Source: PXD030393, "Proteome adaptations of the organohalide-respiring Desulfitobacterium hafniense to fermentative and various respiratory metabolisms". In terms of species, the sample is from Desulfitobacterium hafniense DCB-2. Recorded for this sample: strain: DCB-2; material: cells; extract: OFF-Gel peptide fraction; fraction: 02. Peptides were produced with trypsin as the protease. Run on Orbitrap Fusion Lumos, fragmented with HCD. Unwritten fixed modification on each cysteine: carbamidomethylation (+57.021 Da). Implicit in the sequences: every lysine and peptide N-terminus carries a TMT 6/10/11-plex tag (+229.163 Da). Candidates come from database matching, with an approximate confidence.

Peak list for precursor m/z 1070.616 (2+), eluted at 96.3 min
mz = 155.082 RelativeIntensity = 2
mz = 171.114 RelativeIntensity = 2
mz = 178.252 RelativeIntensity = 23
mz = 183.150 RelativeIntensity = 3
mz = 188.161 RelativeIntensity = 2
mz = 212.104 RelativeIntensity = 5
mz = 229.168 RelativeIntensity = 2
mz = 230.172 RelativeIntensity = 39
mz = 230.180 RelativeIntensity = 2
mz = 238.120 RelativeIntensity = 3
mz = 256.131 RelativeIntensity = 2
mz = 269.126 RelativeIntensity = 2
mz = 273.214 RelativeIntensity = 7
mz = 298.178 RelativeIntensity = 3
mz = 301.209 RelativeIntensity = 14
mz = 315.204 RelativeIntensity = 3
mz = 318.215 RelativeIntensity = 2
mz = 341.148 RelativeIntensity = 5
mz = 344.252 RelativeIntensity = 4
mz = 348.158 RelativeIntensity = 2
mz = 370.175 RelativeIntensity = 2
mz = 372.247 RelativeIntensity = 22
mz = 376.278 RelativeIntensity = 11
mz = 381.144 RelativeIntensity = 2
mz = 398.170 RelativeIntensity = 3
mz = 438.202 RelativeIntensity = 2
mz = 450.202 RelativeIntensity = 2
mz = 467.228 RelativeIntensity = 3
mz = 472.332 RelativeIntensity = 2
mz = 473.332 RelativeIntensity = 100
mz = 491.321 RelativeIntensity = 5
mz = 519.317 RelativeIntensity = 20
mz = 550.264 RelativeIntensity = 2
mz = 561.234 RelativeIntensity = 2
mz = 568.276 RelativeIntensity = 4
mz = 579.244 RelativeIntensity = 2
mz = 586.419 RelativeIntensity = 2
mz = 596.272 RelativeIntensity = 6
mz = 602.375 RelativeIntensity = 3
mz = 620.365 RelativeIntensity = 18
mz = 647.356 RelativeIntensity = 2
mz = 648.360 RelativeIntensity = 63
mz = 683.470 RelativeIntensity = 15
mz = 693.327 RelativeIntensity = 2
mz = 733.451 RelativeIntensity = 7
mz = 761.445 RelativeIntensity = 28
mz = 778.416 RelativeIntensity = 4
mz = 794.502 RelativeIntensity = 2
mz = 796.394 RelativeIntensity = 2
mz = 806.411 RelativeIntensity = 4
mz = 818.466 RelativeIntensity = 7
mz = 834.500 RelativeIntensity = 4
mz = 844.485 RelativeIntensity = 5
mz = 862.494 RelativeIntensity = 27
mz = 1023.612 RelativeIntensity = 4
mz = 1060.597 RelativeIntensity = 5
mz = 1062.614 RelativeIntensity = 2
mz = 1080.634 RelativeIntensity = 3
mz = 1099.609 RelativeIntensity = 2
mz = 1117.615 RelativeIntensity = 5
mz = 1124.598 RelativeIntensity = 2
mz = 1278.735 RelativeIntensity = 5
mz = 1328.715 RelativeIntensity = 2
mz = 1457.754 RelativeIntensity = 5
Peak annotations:
376.278,y1 +K
473.332,y2 +P
586.419,y3 +I
683.470,y4 +P
1023.612,y7 +PNQ[Deamidated]
1080.634,y8 +G
1278.735,y10 +PT
301.209,b1 +A
372.247,b2 +A
519.317,b3 +F
648.360,b4 +E
761.445,b5 +I
862.494,b6 +T
1060.597,b8 +PT
1117.615,b9 +G
1328.715,b11 +PN
1457.754,b12 +Q[Deamidated]
844.485,b6-18
1099.609,b9-18
273.214,a1
344.252,a2
491.321,a3
620.365,a4
733.451,a5
834.500,a6
155.082,int GP
212.104,int PN
238.120,int PTG-18
256.131,int PTG
269.126,int GPN
341.148,int PNQ[Deamidated]
348.158,int AFE
370.175,int TGPN
398.170,int GPNQ[Deamidated]
438.202,int PNQ[Deamidated]P
467.228,int PTGPN
596.272,int PTGPNQ[Deamidated]
230.172,cleaved tag
Best candidate: AAFEITPTGPNQ[Deamidated]PIPK 0.98
Molecular formula: C93[13C]8H160N20[15N]2O28
Monoisotopic mass: 2139.1982 Da
Share of listed intensity explained: 84%
Bond coverage: 13 of 15
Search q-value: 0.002
Taxon: Desulfitobacterium hafniense
Measured neutral mass: 2139.217 Da